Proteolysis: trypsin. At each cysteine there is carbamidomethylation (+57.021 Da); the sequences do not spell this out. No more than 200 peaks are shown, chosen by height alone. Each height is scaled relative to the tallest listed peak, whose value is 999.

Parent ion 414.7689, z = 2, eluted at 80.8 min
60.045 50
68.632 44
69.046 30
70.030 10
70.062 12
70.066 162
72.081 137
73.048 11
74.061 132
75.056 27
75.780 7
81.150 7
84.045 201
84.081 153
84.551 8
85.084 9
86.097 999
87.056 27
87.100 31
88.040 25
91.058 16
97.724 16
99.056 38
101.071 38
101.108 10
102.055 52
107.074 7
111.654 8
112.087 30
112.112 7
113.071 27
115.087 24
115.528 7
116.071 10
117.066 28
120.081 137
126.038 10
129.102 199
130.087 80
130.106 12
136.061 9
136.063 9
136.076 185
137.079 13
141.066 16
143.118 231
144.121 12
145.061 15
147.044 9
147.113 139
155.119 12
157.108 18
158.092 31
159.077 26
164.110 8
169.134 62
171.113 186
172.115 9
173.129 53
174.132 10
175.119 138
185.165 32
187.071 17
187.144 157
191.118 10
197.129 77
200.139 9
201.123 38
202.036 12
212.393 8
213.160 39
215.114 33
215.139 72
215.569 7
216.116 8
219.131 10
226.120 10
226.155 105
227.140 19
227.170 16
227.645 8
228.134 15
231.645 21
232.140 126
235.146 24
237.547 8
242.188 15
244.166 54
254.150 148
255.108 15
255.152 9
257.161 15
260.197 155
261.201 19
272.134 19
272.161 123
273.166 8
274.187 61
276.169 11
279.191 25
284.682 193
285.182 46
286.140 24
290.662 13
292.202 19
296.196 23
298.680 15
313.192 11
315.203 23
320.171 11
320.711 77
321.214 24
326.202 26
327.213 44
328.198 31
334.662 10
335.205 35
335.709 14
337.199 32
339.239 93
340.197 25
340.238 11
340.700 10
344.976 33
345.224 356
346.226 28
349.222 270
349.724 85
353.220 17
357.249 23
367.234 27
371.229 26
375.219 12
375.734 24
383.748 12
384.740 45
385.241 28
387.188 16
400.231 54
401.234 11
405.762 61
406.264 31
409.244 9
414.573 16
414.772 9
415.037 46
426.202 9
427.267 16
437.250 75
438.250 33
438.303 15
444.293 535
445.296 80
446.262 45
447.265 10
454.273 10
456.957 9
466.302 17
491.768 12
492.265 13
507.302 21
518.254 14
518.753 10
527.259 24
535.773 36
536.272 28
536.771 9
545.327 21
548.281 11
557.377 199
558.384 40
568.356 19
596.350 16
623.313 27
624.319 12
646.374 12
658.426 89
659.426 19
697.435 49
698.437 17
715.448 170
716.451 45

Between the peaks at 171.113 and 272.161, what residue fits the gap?
It works out to 101.048, which fits threonine (T) (residue mass 101.048).

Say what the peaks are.
175.119 [y1 +R]; 232.140 [y2 +G]; 345.224 [y3 +L]; 444.293 [y4 +V]; 557.377 [y5 +L]; 279.191 [y5++]; 658.426 [y6 +T]; 715.448 [y7 +G]; 171.113 [b2 +LG]; 272.161 [b3 +T]; 157.108 [y1-H2O]; 158.092 [y1-NH3]; 215.114 [y2-NH3]; 327.213 [y3-H2O]; 328.198 [y3-NH3]; 427.267 [y4-NH3]; 320.711 [y6-H2O++]; 697.435 [y7-H2O]; 349.222 [y7-H2O++]; 254.150 [b3-H2O]; 367.234 [b4-H2O]; 466.302 [b5-H2O]; 143.118 [a2]; 244.166 [a3]; 405.762 [precursor-H2O++]; 141.066 [internal GT-H2O]; 159.077 [internal GT]; 185.165 [internal LV-CO]; 187.144 [internal TL-CO]; 197.129 [internal TL-H2O]; 213.160 [internal LV]; 215.139 [internal TL]; 371.229 [internal GTLV]; 72.081 [imm. V]; 74.061 [imm. T]; 86.097 [imm. L/I]; 112.087 [imm. R-NH3]; 87.100 [imm. L/I 13C]; 144.121 [a2 13C]; 172.115 [b2 13C]; 216.116 [y2-NH3 13C]; 255.152 [b3-H2O 13C]; 273.166 [b3 13C]; 321.214 [y6-H2O++ 13C]; 346.226 [y3 13C]; 349.724 [y7-H2O++ 13C]; 406.264 [precursor-H2O++ 13C]; 445.296 [y4 13C]; 558.384 [y5 13C]; 659.426 [y6 13C]; 698.437 [y7-H2O 13C]; 716.451 [y7 13C]

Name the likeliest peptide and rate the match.
#1 LGTLVLGR (0.99)

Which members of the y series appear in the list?
y1, y2, y3, y4, y5, y6 and y7.